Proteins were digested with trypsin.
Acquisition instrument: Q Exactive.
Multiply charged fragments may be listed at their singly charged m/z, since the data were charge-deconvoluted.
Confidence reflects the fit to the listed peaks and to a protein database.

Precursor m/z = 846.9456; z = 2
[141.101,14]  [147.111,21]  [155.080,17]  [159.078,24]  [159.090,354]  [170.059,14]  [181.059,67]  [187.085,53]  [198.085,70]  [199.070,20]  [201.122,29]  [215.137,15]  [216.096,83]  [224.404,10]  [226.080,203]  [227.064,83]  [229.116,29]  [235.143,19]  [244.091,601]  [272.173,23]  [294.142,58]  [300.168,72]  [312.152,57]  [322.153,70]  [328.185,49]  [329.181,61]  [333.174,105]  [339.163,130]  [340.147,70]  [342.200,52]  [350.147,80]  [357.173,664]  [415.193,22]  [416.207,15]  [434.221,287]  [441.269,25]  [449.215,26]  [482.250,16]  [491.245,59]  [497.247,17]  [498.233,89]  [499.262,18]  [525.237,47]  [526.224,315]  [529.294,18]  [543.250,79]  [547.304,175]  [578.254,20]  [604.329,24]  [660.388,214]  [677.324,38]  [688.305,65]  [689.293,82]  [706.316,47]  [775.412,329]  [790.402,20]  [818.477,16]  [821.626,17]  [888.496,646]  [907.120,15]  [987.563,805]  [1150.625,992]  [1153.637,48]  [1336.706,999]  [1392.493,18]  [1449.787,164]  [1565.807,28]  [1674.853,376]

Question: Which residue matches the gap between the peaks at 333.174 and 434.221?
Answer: Difference 101.047, in line with threonine (T) (residue mass 101.048).

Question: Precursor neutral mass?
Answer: Multiplying (m/z − 1.00728) by 2 gives a neutral mass of 1691.877 Da.

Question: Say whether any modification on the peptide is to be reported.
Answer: No, none.

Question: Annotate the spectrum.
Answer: y1 (147.111) | Imm-W (159.090) | int. DI-CO (201.122) | int. LT (215.137) | a2 (216.096) | b2-H2O (226.080) | b2-NH3 (227.064) | int. DI (229.116) | b2 (244.091) | int. IW-CO (272.173) | int. IW (300.168) | int. WY-CO (322.153) | int. VID (328.185) | a3 (329.181) | y3 (333.174) | b3-H2O (339.163) | b3-NH3 (340.147) | int. IDL (342.200) | int. WY (350.147) | b3 (357.173) | int. DIW (415.193) | y4-H2O (416.207) | y4 (434.221) | int. VIDL (441.269) | int. WYV (449.215) | int. YVID (491.245) | b4-H2O (525.237) | b4-NH3 (526.224) | y5-H2O (529.294) | b4 (543.250) | y5 (547.304) | int. DIWY (578.254) | y6 (660.388) | b5-H2O (688.305) | b5-NH3 (689.293) | b5 (706.316) | y7 (775.412) | y8 (888.496) | y9 (987.563) | y10 (1150.625) | y11 (1336.706) | y12 (1449.787)

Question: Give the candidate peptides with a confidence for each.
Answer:
1) QDIWYVIDLLTGEK (confidence 0.99)

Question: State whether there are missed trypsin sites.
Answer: There are none.

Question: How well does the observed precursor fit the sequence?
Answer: From the calculated m/z, 846.9458, an error of -0.2 ppm follows.